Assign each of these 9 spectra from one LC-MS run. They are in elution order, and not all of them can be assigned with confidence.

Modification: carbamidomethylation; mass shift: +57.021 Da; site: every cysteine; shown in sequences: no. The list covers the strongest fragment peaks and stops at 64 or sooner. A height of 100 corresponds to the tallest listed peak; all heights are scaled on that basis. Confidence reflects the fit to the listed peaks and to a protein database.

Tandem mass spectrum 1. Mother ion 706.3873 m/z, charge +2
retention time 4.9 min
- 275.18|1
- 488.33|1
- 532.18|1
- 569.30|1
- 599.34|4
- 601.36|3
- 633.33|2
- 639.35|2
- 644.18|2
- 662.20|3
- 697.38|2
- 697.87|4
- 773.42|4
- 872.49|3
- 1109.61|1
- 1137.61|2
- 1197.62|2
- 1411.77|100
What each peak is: y(6) at 773.42, y(7) +V at 872.49, y(10) +TSH at 1197.62, b(6) at 639.35, b(10) at 1137.61, b(10)++ at 569.30, b(11)++ +Q at 633.33, precursor-H2O++ at 697.38, precursor-NH3++ at 697.87
Candidates:
- ITTSHVRENVQK - 0.90

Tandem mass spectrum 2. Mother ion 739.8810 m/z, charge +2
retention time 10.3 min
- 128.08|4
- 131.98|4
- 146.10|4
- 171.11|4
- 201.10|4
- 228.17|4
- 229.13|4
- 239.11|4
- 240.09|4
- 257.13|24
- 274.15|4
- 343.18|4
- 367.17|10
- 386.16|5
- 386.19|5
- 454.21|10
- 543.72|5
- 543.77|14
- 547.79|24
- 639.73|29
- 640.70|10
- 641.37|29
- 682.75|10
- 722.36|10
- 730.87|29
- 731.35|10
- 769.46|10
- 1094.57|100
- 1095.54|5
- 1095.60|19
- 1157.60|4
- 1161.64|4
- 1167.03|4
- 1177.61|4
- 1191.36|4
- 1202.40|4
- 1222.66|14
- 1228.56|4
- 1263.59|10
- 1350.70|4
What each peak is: y(5) at 641.37, y(9) at 1094.57, y(9)++ at 547.79, y(10) +Q at 1222.66, y(11) +Q at 1350.70, b(2) +QQ at 257.13, b(2)-H2O at 239.11, b(3)-H2O at 367.17, a(2) at 229.13, precursor-H2O++ at 730.87, internal QPPM at 454.21
Candidates:
- QQQPPMQPIQQR - 0.90

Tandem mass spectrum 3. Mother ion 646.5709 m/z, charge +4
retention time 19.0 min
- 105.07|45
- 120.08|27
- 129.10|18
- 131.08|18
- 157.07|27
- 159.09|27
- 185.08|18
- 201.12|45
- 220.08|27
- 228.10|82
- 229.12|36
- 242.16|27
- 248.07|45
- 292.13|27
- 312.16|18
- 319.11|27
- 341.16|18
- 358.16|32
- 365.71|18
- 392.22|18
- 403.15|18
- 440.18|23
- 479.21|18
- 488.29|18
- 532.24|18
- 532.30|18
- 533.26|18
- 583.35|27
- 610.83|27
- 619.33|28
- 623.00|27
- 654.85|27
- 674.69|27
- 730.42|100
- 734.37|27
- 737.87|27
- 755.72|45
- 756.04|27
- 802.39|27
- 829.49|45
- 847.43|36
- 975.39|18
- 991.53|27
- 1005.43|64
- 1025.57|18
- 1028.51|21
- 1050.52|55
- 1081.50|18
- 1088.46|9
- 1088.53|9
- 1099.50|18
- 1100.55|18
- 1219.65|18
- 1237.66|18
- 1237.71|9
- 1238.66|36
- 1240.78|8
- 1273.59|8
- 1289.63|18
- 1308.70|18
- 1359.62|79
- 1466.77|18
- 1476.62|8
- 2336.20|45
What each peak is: y(10) at 1025.57, y(12) +PD at 1237.66, y(12)++ at 619.33, y(13) +A at 1308.70, y(13)++ at 654.85, y(15) +GT at 1466.77, y(20)+++ at 674.69, y(22)+++ +GW at 755.72, y(23) +A at 2336.20, b(2) +SC at 248.07, b(3) +A at 319.11, y(1)-H2O at 129.10, y(12)-H2O at 1219.65, b(10)-H2O at 1099.50, a(2) at 220.08
Candidates:
- SCAGWADKIQGTAPDTGSGHLNIVK - 0.90

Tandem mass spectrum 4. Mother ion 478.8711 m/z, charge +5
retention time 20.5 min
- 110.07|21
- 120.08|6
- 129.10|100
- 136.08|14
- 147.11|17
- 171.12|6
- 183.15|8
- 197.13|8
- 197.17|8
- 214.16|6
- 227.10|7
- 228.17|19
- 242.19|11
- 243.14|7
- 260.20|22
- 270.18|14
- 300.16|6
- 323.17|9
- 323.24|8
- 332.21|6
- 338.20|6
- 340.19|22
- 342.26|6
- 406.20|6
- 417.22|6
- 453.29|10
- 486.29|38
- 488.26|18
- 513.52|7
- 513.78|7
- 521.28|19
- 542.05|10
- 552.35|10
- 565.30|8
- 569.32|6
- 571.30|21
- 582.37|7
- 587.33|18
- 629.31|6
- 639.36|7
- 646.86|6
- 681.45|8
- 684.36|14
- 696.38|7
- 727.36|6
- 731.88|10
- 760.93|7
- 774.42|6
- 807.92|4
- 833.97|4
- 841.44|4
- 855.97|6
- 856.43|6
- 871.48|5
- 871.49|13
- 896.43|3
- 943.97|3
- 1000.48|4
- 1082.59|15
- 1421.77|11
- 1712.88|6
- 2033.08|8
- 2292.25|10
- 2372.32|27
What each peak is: y(1) +K at 147.11, y(2) +L at 260.20, y(4) +PE at 486.29, y(5) +T at 587.33, y(7) +FH at 871.48, b(2) +VK at 228.17, b(5) +LPN at 552.35, b(14)++ at 833.97, y(1)-H2O at 129.10, y(2)-H2O at 242.19, y(5)-H2O at 569.32, y(17)-NH3 at 2033.08, b(3)-H2O at 323.24, b(6)-NH3++ at 332.21, internal YLE at 406.20, imm H at 110.07, imm F at 120.08, imm Y at 136.08
Candidates:
- VKLPNKPISHYLEFHTPELK - 0.90

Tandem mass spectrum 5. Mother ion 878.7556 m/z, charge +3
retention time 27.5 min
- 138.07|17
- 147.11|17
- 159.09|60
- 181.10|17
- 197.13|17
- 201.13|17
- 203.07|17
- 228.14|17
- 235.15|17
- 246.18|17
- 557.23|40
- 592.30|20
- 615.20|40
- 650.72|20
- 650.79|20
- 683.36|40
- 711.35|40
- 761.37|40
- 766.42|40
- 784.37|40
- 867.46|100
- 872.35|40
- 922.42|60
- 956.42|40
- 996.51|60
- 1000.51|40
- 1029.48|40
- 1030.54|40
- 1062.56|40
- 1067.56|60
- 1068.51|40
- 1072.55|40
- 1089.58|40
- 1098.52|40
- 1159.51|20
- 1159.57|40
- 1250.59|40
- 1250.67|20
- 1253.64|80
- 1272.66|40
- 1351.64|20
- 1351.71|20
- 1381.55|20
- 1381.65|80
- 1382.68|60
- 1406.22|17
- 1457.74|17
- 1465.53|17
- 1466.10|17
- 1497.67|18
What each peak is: y(1) +K at 147.11, y(6) at 766.42, y(7) +T at 867.46, y(8) +E at 996.51, y(9) +A at 1067.56, y(10) +W at 1253.64, b(8) at 922.42, b(11) +LQS at 1250.59, b(12) +M at 1381.65, b(13)++ +W at 784.37, a(2) at 235.15
Candidates:
- VYESTRGELQSMWAETSYQIQK - 0.90

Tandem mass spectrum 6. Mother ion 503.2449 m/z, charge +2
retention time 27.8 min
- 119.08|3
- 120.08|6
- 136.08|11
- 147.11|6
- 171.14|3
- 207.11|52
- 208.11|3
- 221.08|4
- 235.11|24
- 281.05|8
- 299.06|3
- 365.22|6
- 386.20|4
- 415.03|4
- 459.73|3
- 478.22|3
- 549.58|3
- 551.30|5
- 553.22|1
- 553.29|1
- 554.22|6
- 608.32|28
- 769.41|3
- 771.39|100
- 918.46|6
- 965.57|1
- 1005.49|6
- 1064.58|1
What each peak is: y(1) +K at 147.11, y(3) +FA at 365.22, y(4) +W at 551.30, y(5) +G at 608.32, y(6) +Y at 771.39, y(6)++ at 386.20, y(7) +F at 918.46, y(7)++ at 459.73, b(2) +SF at 235.11, a(2) at 207.11, precursor at 1005.49, imm F at 120.08, imm Y at 136.08
Candidates:
- SFYGWFAK - 0.99

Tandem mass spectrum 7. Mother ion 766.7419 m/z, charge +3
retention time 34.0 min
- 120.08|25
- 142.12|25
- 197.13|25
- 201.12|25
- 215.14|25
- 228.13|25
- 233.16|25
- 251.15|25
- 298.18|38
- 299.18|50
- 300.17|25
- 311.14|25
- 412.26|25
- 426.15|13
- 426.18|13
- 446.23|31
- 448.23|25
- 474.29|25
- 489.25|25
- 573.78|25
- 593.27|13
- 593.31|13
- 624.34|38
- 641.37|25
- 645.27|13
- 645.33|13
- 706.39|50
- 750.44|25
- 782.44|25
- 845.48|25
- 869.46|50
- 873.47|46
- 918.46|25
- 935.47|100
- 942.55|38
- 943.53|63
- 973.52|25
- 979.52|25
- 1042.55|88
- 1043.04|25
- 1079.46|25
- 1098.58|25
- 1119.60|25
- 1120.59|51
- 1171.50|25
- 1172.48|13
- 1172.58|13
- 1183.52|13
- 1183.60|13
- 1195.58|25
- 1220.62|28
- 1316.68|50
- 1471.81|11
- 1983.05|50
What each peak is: y(4) at 446.23, y(5) +F at 593.31, y(6) +I at 706.39, y(7) +Y at 869.46, y(15)++ at 935.47, y(16) +I at 1983.05, y(17)++ +T at 1042.55, b(2) +LT at 215.14, b(11) at 1316.68, y(10)-NH3 at 1195.58, b(2)-H2O at 197.13, b(3)-H2O at 298.18, internal QYR at 448.23, imm F at 120.08
Candidates:
- LTTIQYRPLDDLYIFDGVR - 0.90

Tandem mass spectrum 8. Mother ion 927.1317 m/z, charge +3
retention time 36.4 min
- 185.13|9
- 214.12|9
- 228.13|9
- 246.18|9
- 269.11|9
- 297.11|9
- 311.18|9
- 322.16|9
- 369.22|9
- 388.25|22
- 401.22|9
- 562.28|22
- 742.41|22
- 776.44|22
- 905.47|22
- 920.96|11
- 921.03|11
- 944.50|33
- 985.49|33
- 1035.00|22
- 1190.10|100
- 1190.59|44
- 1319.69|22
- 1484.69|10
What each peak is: y(6) at 562.28, y(13) at 1319.69, y(17)++ at 920.96, y(18)++ +E at 985.49, y(19)++ +V at 1035.00, y(22)++ +PNV at 1190.10
Candidates:
- ALDTPNVVECTFLNLDSSIKGASEAK - 0.60

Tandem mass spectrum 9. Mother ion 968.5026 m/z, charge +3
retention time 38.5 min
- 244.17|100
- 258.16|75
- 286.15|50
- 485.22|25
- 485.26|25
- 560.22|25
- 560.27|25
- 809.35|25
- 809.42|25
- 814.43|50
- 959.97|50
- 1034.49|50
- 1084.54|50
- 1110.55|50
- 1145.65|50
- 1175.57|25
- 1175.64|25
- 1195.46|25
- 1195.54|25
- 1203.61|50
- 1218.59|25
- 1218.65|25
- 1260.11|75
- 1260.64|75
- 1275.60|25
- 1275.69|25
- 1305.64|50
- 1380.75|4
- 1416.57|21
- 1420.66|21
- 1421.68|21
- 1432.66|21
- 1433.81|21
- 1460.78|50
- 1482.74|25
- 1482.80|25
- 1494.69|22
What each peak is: y(2) +PK at 244.17, y(6) at 560.27, y(14) at 1421.68, y(21)++ at 1110.55, y(23)++ +GE at 1203.61, y(24)++ +L at 1260.11, b(2) +VW at 286.15, b(13) at 1482.80, y(11)-NH3 at 1034.49, a(2) at 258.16
Candidates:
- VWVLGETGIERELQELGYATVGGSDPK - 0.90

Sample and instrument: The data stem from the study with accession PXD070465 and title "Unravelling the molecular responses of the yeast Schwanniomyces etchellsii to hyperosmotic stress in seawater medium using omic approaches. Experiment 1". Cells lysed, protein cleaned on 1D SDS-PAGE gel, trypsin digestion; nanoLC C18, 45 min gradient, TripleTOF 6600plus in SWATH mode, spectral library from gel slices. Sample details: organism: Schwanniomyces etchellsii; strain: CECT 11406; material: yeast cells. Proteolysis: trypsin. These spectra were measured on TripleTOF 6600+.